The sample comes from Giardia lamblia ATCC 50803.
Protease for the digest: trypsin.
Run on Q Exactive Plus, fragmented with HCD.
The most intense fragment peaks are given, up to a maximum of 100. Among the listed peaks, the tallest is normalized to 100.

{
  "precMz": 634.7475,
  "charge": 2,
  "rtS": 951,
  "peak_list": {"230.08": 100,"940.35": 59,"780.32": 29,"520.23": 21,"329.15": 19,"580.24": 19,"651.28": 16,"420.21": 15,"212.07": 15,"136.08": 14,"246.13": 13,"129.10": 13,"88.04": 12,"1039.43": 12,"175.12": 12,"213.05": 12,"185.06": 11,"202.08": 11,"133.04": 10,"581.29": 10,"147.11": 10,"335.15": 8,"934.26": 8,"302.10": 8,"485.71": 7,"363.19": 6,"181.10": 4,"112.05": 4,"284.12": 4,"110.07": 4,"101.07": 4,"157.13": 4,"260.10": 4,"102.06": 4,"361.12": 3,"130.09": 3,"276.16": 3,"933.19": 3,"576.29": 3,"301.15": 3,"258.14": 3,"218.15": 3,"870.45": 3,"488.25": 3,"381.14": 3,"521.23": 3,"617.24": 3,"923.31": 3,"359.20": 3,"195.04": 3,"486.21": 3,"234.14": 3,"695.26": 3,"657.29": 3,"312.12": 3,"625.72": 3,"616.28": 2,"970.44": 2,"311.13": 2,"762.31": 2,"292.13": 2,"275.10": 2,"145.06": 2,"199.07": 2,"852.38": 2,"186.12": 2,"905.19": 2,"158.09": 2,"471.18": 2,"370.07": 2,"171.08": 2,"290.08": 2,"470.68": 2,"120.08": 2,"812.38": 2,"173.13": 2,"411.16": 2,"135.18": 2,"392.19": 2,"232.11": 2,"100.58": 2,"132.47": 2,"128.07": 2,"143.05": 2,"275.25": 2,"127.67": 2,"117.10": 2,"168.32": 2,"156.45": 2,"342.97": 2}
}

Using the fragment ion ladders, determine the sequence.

The precursor ion at m/z 634.7475 carries charge 2+, so its neutral mass is 1267.480 Da.

Reading the y ions from the C-terminus, with water plus a proton (19.018) as the start:
y1 147.11: +128.09 = K
y3 363.19: +216.08 = tentatively D + T, or E + S, order unknown
y4 420.21: +57.02 = G
y5 580.24: +160.03 = C(+57.02)
y6 651.28: +71.04 = A
y7 780.32: +129.04 = E
y8 940.35: +160.03 = C(+57.02)
y9 1039.43: +99.08 = V
Subtracting the last y ion from MH+: 229.06 = tentatively D + N, order unknown

b ladder, read from the N-terminal end, beginning with a proton (1.007):
b2 230.08: +229.07 = tentatively D + N, order unknown
b3 329.15: +99.07 = V

Putting the steps together: [gap 229.07]VC(+57.02)EAC(+57.02)G[gap 216.08]K. This is not a full sequence.

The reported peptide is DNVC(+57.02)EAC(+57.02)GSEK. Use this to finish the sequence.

Gap 229.07 -> DN (229.070)
Gap 216.08 -> SE (216.075)
Calculated mass 1267.481 Da; observed 1267.480 Da.

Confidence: 99%
Identified fragments:
88.04 → a1
102.06 → imm(E)
129.10 → y1-H2O
130.09 → y1-NH3
133.04 → imm(C(cam))
145.06 → int. GS
147.11 → y1
202.08 → a2
212.07 → b2-H2O
213.05 → b2-NH3
230.08 → b2
232.11 → int. VC(+57.02)-CO
258.14 → y2-H2O
260.10 → int. VC(+57.02)
301.15 → a3
311.13 → b3-H2O
312.12 → b3-NH3
329.15 → b3
361.12 → int. C(+57.02)EA
363.19 → y3
420.21 → y4
470.68 → y8++
471.18 → y8++ iso1
580.24 → y5
651.28 → y6
762.31 → y7-H2O
780.32 → y7
940.35 → y8
1039.43 → y9